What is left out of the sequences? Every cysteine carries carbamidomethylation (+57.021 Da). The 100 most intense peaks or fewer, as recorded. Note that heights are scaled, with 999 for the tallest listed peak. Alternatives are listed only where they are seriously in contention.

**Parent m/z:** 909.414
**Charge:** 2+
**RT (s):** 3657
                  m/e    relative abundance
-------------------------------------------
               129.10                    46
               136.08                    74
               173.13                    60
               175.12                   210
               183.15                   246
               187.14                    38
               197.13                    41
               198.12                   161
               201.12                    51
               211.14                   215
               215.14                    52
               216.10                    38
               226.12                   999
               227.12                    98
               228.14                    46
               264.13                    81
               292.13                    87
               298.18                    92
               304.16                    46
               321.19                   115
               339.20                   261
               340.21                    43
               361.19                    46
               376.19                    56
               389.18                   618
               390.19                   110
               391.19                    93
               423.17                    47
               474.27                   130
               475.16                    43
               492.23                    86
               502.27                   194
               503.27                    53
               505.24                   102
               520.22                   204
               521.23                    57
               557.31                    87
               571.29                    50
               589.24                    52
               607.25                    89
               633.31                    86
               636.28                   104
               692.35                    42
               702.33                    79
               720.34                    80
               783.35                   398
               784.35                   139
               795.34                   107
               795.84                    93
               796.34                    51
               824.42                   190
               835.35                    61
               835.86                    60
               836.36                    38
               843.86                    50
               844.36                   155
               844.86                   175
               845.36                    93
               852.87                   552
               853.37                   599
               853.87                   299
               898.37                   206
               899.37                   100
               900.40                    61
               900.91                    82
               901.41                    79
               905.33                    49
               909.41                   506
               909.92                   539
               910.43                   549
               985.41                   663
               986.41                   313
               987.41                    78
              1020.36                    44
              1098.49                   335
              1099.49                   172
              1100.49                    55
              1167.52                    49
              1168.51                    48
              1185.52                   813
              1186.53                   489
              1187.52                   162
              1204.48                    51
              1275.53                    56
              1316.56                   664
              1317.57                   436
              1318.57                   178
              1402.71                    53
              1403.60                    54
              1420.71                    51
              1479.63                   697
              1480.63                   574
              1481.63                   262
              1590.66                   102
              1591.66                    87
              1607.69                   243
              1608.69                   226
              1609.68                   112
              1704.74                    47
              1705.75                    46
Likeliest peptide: IPQYMSLSDFMNSER
Certainty: 99%
Chemical formula: C78H120N20O26S2 | Explained intensity: 90% | Backbone bonds with an ion: 13 of 14 | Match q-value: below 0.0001 | Stretches of unproven order: N12-S13
Peak annotations:
| m/z | ion |
|---|---|
| 136.08 | Imm-Y |
| 173.13 | internal-SL-28 |
| 175.12 | y1 |
| 183.15 | a2 |
| 198.12 | internal-PQ-28 |
| 201.12 | internal-SL |
| 211.14 | b2 |
| 226.12 | internal-PQ |
| 227.12 | internal-PQ iso1 |
| 264.13 | internal-QY-28 |
| 292.13 | internal-QY |
| 304.16 | y2 |
| 321.19 | b3-18 |
| 339.20 | b3 |
| 340.21 | b3 iso1 |
| 389.18 | internal-PQY |
| 390.19 | internal-PQY iso1 |
| 423.17 | internal-QYM |
| 474.27 | a4 |
| 502.27 | b4 |
| 503.27 | b4 iso1 |
| 505.24 | y4 |
| 520.22 | internal-PQYM |
| 521.23 | internal-PQYM iso1 |
| 607.25 | internal-PQYMS |
| 633.31 | b5 |
| 636.28 | y5 |
| 692.35 | a6 |
| 702.33 | b6-18 |
| 720.34 | b6 |
| 783.35 | y6 |
| 784.35 | y6 iso1 |
| 795.34 | y13-18^2 |
| 795.84 | y13-18^2 iso1 |
| 796.34 | y13-18^2 iso2 |
| 843.86 | y14-18^2 |
| 844.36 | y14-17^2 |
| 844.86 | y14-17^2 iso1 |
| 845.36 | y14-17^2 iso2 |
| 852.87 | y14^2 |
| 853.37 | y14^2 iso1 |
| 853.87 | y14^2 iso2 |
| 898.37 | y7 |
| 899.37 | y7 iso1 |
| 900.91 | parent-17^2 |
| 901.41 | parent-17^2 iso1 |
| 909.41 | parent^2 |
| 909.92 | parent^2 iso1 |
| 910.43 | parent^2 iso2 |
| 985.41 | y8 |
| 986.41 | y8 iso1 |
| 987.41 | y8 iso2 |
| 1098.49 | y9 |
| 1099.49 | y9 iso1 |
| 1100.49 | y9 iso2 |
| 1185.52 | y10 |
| 1186.53 | y10 iso1 |
| 1187.52 | y10 iso2 |
| 1316.56 | y11 |
| 1317.57 | y11 iso1 |
| 1318.57 | y11 iso2 |
| 1479.63 | y12 |
| 1480.63 | y12 iso1 |
| 1481.63 | y12 iso2 |
| 1590.66 | y13-17 |
| 1591.66 | y13-17 iso1 |
| 1607.69 | y13 |
| 1608.69 | y13 iso1 |
| 1609.68 | y13 iso2 |
| 1704.74 | y14 |
| 1705.75 | y14 iso1 |

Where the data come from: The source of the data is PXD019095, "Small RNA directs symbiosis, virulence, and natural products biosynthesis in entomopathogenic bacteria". Species sampled: Photorhabdus laumondii. Proteins were cut into peptides with trypsin. Instrument of acquisition: Q Exactive.